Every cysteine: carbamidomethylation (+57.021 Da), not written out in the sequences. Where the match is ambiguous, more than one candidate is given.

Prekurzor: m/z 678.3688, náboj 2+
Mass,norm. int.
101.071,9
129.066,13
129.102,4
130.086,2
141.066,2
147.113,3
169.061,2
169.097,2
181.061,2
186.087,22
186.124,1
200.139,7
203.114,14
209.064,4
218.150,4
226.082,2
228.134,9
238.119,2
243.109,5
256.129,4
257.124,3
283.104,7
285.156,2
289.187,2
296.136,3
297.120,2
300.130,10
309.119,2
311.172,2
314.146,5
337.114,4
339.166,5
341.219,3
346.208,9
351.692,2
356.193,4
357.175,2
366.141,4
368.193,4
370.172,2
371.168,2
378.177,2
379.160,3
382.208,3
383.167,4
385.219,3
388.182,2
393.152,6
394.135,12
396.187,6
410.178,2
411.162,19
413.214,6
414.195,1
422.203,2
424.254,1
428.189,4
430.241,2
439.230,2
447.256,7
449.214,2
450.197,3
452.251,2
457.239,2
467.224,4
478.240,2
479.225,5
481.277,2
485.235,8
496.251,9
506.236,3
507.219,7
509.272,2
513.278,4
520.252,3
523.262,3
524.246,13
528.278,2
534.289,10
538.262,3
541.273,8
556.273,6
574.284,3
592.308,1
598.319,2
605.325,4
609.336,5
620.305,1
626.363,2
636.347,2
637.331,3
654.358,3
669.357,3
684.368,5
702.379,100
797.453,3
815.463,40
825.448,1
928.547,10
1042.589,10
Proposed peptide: GAGQNIIPASTGAAK - 0.99
Formula: C57H98N18O20; Calculated mass: 1354.7205 Da; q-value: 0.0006; Observed mass: 1354.723 Da
Matched peaks:
101.071 → a2
129.066 → b2
129.102 → y1-H2O
130.086 → y1-NH3
147.113 → y1
169.097 → int. PA
186.087 → b3
200.139 → y2-H2O
218.150 → y2
228.134 → int. NI
238.119 → int. PAS-H2O
243.109 → int. QN
256.129 → int. PAS
257.124 → int. AGQ
289.187 → y3
296.136 → b4-H2O
297.120 → b4-NH3
300.130 → int. GQN
314.146 → b4
341.219 → int. NII
346.208 → y4
351.692 → y8++
356.193 → int. QNI
357.175 → int. PAST
371.168 → int. AGQN
410.178 → b5-H2O
411.162 → b5-NH3
413.214 → int. GQNI
414.195 → int. PASTG
428.189 → b5
447.256 → y5
485.235 → int. PASTGA
513.278 → a6
523.262 → b6-H2O
524.246 → b6-NH3
534.289 → y6
541.273 → b6
605.325 → y7
626.363 → a7
636.347 → b7-H2O
637.331 → b7-NH3
654.358 → b7
669.357 → parent-H2O++
684.368 → y8-H2O
702.379 → y8
797.453 → y9-H2O
815.463 → y9
928.547 → y10
1042.589 → y11

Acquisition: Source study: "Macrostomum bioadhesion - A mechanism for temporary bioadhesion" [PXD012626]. Sample: Macrostomum lignano. Conditions of this sample: strain: DV1. Protein cleavage by trypsin. Note that the data were acquired on Q Exactive with HCD fragmentation.